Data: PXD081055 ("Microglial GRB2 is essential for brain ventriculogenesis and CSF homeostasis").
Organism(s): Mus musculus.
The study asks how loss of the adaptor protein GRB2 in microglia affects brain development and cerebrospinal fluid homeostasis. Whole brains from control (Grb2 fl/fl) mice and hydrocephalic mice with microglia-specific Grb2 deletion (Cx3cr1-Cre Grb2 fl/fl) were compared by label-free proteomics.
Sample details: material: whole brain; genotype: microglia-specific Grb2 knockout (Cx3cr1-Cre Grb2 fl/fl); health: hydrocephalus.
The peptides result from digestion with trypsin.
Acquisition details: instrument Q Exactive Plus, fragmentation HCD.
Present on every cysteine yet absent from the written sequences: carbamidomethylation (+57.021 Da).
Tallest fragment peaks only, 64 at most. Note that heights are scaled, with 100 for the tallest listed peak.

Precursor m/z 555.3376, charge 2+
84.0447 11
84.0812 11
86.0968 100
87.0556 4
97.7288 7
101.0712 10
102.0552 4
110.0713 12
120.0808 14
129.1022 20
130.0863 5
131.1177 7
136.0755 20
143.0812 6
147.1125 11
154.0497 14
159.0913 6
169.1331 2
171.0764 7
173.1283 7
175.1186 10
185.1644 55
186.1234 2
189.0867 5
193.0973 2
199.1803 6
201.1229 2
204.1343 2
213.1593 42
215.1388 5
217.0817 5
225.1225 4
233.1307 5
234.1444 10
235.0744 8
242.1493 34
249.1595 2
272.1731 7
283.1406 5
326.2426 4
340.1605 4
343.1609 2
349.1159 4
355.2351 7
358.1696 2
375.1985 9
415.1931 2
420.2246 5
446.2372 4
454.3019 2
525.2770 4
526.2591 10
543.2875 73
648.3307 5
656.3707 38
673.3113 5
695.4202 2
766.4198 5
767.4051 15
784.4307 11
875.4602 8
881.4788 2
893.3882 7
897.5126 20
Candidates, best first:
- VIIQLPANGGK - confident, 99%
Mods: none
Monoisotopic mass: 1108.6604 Da
Precursor mass error: +0.2 ppm
Matched intensity: 69%
Bonds covered: 8 of 10
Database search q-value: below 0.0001
From protein: Thrombospondin type-1 domain-containing protein 7A (Thsd7a, Q69ZU6)
Species: Mus musculus
Neutral mass: 1108.661 Da
Peaks accounted for: 84.0447 Q-NH3 immonium | 84.0812 K-NH3 immonium | 86.0968 L/I immonium | 87.0556 N immonium | 101.0712 Q immonium | 129.1022 y(1)-H2O | 130.0863 y(1)-NH3 | 147.1125 y(1) | 185.1644 a(2) | 186.1234 y(2)-H2O | 204.1343 y(2) | 213.1593 b(2) | 242.1493 internal IQ | 283.1406 internal PAN | 326.2426 b(3) | 340.1605 internal PANG | 355.2351 internal IIQ | 358.1696 y(4)-NH3 | 375.1985 y(4) | 446.2372 y(5) | 454.3019 b(4) | 526.2591 y(6)-NH3 | 543.2875 y(6) | 656.3707 y(7) | 767.4051 y(8)-NH3 | 784.4307 y(8) | 897.5126 y(9)